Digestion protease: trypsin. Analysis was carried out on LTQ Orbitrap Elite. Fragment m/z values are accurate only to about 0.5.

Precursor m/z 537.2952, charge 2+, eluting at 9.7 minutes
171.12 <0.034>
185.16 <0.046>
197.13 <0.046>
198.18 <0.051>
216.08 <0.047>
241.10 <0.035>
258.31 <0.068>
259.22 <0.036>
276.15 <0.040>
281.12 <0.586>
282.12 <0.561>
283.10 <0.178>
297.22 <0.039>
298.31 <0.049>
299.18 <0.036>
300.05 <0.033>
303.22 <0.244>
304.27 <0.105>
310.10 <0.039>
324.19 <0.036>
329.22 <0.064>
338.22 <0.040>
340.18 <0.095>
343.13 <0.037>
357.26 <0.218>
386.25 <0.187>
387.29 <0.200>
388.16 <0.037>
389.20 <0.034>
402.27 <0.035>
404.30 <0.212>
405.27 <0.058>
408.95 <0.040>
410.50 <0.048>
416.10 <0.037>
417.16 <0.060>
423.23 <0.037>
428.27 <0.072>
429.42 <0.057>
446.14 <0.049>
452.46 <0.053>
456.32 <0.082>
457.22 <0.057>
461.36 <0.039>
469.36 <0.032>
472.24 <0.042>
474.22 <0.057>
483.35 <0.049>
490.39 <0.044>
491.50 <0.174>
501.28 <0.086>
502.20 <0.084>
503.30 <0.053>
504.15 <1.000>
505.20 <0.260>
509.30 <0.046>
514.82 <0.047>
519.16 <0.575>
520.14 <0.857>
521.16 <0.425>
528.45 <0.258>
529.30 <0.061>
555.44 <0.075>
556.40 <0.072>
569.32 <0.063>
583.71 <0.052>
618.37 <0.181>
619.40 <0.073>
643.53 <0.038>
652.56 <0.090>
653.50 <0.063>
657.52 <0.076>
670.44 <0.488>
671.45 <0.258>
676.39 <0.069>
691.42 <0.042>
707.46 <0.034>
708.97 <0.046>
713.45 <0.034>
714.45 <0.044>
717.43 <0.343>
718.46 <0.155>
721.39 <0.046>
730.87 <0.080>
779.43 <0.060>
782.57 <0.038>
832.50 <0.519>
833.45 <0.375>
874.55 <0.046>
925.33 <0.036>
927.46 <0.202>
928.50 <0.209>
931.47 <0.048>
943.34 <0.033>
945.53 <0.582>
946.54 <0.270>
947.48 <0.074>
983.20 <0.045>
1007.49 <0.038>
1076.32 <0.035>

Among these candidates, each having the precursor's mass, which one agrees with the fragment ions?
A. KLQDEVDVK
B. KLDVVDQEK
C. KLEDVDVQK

Best fit: B
Matched b and y ions stand at 6 for A, 14 for B and 4 for C.

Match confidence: 0.99
Peaks accounted for:
- 945.53: y8
- 519.16: y4
- 832.50: y7
- 670.44: b6
- 717.43: y6
- 946.54: y8 M+1
- 528.45: prec-H2O^2
- 671.45: b6 M+1
- 357.26: b3
- 404.30: y3
- 928.50: y8-NH3
- 927.46: b8
- 387.29: y3-NH3
- 386.25: y3-H2O
- 618.37: y5
- 718.46: y6 M+1
- 340.18: b3-NH3
- 501.28: y4-H2O
- 456.32: b4
- 555.44: b5
- 619.40: y5 M+1
- 329.22: a3
- 405.27: y3 M+1
- 276.15: y2
- 388.16: y3-NH3 M+1